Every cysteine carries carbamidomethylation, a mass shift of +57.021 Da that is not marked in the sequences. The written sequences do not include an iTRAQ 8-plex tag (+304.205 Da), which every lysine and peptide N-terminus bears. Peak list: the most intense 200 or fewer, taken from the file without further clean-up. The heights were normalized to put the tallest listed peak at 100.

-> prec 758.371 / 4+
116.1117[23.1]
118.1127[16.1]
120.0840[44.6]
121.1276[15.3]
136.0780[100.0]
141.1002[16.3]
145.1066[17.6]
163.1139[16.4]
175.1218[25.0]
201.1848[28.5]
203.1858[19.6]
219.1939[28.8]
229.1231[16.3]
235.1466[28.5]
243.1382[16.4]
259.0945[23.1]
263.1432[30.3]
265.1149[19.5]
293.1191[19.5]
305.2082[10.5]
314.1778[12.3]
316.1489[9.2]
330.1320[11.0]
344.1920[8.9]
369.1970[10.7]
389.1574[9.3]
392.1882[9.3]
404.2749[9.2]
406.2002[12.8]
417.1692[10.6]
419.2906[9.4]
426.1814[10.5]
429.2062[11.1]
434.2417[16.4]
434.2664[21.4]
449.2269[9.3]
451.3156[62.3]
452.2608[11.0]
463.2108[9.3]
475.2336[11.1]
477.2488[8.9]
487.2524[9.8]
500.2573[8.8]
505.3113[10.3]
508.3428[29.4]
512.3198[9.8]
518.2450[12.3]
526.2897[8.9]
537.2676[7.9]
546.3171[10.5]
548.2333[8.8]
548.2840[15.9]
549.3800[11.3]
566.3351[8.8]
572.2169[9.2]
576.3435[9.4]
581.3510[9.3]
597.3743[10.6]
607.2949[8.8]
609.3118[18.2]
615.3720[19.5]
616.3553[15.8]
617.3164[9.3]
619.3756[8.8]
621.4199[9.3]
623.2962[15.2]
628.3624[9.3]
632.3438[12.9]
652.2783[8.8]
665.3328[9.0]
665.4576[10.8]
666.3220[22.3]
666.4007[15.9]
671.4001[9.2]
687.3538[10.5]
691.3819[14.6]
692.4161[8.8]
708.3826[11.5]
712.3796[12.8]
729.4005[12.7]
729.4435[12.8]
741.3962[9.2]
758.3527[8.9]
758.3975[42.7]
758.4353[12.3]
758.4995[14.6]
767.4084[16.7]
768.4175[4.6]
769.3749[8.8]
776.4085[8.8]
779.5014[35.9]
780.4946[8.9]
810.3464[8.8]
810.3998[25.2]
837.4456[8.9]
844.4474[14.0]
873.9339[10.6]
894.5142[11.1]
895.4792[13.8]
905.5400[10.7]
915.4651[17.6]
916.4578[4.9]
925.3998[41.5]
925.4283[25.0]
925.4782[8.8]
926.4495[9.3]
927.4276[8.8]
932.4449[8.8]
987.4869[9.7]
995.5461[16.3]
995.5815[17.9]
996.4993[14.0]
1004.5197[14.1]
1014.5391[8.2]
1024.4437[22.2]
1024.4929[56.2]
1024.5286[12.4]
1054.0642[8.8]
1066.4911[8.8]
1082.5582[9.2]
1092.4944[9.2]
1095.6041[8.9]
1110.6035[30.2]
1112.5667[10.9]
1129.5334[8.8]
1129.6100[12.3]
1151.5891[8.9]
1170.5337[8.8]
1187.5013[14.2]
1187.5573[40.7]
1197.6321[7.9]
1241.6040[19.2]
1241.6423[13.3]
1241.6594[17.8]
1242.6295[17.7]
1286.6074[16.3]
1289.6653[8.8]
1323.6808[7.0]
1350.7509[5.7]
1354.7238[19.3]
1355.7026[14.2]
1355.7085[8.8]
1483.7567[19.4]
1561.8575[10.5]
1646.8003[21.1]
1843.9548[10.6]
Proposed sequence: ENFNDVYVVYELMDTDLHQIIR
Confidence in the match: secure, 98%
Modified residues: only the fixed ones; Chemical formula: C129[13C]7H208N33[15N]O42S; Calculated mass: 3029.5111 Da; Share of listed intensity explained: 17%; Bonds covered: 12 of 21; Observed mass: 3029.455 Da
Annotated peaks: 116.1117 reporter ion, 118.1127 reporter ion, 136.0780 immonium Y, 175.1218 y1+, 512.3198 y4-NH3+, 666.4007 y5+, 779.5014 y6+, 894.5142 y7+, 995.5461 y8+, 1004.5197 y16++, 1054.0642 y17++, 1110.6035 y9+, 1241.6423 y10+, 1354.7238 y11+, 1483.7567 y12+, 1646.8003 y13+

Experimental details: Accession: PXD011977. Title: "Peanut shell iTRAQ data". This one is from Arachis hypogaea. Recorded for this sample: run type: fraction series; material: shell; extract: high-pH reversed-phase peptide fraction; itraq channels: mixed treatment conditions. The digesting enzyme was trypsin. Acquired on TripleTOF 5600.